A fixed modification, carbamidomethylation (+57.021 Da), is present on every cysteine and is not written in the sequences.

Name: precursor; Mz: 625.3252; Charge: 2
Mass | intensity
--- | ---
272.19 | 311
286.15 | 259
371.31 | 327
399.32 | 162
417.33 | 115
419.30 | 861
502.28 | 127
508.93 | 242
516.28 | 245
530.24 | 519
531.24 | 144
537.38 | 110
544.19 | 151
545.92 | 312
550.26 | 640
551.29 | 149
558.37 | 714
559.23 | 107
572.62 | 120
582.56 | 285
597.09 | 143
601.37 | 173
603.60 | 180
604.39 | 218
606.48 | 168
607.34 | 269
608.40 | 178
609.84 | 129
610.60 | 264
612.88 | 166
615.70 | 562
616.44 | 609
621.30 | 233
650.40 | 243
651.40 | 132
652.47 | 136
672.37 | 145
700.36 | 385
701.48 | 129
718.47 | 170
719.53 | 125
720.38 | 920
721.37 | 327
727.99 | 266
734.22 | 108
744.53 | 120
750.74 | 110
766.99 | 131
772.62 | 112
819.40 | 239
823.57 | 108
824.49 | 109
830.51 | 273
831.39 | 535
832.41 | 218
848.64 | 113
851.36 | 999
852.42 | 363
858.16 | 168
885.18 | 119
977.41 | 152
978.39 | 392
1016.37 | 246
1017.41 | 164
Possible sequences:
#1 IGDIMVAMFPR (very strong, 99%)
Modifications: none | Monoisotopic mass: 1248.6359 Da | Matched intensity: 51% | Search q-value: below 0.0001 | Precursor neutral mass: 1248.636 Da
Assigned peaks: 272.19 (y_2); 286.15 (b_3); 399.32 (b_4); 419.30 (y_3); 502.28 (a_5); 530.24 (b_5); 531.24 (b_5 M+1); 550.26 (y_4); 551.29 (y_4 M+1); 601.37 (a_6); 616.44 (precursor-H2O++); 621.30 (y_5); 672.37 (a_7); 700.36 (b_7); 701.48 (b_7 M+1); 720.38 (y_6); 721.37 (y_6 M+1); 831.39 (b_8); 832.41 (b_8 M+1); 851.36 (y_7); 852.42 (y_7 M+1); 978.39 (b_9)

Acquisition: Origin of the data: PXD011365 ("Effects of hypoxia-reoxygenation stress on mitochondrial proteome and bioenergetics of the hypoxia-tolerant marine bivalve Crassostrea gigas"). The biological material was derived from Magallana gigas. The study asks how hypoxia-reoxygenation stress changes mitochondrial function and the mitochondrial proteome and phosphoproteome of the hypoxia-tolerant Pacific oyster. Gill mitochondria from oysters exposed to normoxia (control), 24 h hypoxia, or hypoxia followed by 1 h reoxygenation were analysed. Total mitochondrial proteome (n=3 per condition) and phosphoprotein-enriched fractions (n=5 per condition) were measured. Gill mitochondria isolated; total proteins separated by 1D PAGE and in-gel trypsin digested (LTQ Orbitrap Classic), or phosphoproteins enriched with Pro-Q Diamond, short 1D PAGE cleanup, in-gel digestion, StageTips; C18 nanoLC, data-dependent CID MS/MS on LTQ Orbitrap Velos. The sample: material: gill mitochondria; extract: phosphoprotein-enriched mitochondrial proteins. Protease: trypsin. MS2 resolution: low (0.5 m/z tolerance).